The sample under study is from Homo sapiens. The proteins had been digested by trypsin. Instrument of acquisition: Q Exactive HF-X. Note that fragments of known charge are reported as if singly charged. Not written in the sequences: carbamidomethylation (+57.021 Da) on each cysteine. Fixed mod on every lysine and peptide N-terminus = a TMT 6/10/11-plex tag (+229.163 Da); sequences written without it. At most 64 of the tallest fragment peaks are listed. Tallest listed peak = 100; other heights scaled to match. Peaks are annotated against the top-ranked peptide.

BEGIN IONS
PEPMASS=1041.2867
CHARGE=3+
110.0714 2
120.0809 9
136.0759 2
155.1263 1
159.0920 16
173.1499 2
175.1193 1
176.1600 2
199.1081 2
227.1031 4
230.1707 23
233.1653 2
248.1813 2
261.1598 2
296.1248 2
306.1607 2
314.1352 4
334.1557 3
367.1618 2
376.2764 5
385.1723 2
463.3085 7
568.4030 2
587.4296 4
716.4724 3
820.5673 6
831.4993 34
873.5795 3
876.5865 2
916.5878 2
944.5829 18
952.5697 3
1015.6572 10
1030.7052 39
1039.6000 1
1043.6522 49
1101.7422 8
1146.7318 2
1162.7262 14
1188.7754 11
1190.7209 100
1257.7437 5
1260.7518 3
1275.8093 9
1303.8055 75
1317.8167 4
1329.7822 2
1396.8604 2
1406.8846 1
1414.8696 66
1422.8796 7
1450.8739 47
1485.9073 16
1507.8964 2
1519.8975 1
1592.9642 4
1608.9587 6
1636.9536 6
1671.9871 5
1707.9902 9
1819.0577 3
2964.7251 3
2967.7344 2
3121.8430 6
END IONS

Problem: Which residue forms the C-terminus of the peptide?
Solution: K, that is, lysine.

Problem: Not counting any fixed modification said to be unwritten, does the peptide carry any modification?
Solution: The answer is no.

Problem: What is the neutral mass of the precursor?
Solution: It comes to 3120.838 Da, via (m/z − 1.00728) × 3.

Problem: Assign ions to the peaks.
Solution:
376.2764  y1 +K
463.3085  y2 +S
820.5673  y3 +K
1030.7052  y5 +PL
1101.7422  y6 +A
1188.7754  y7 +S
1317.8167  y8 +E
1414.8696  y9 +P
1485.9073  y10 +A
1671.9871  y11 +W
1819.0577  y12 +F
587.4296  b1 +K
716.4724  b2 +E
831.4993  b3 +D
944.5829  b4 +L
1043.6522  b5 +V
1190.7209  b6 +F
1303.8055  b7 +I
1450.8739  b8 +F
1636.9536  b9 +W
1707.9902  b10 +A
1396.8604  y9-H2O
916.5878  a4
1015.6572  a5
1162.7262  a6
1275.8093  a7
1422.8796  a8
1608.9587  a9
3121.8430  p
199.1081  internal-PE-CO
227.1031  internal-PE
233.1653  internal-FI-CO
261.1598  internal-FI
296.1248  internal-PES-H2O
306.1607  internal-FW-CO
314.1352  internal-PES
334.1557  internal-FW
385.1723  internal-APES
568.4030  internal-PLK
120.0809  Imm-F
159.0920  Imm-W
230.1707  cleaved tag

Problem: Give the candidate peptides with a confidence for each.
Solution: KEDLVFIFWAPESAPLKSK [very strong, 99%]

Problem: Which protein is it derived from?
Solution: Cofilin-1 (CFL1, P23528), residues 96 to 114 (not unique: other genes encoding it, 1).

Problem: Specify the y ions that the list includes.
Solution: y1, y2, y3, y5, y6, y7, y8, y9, y10, y11 and y12.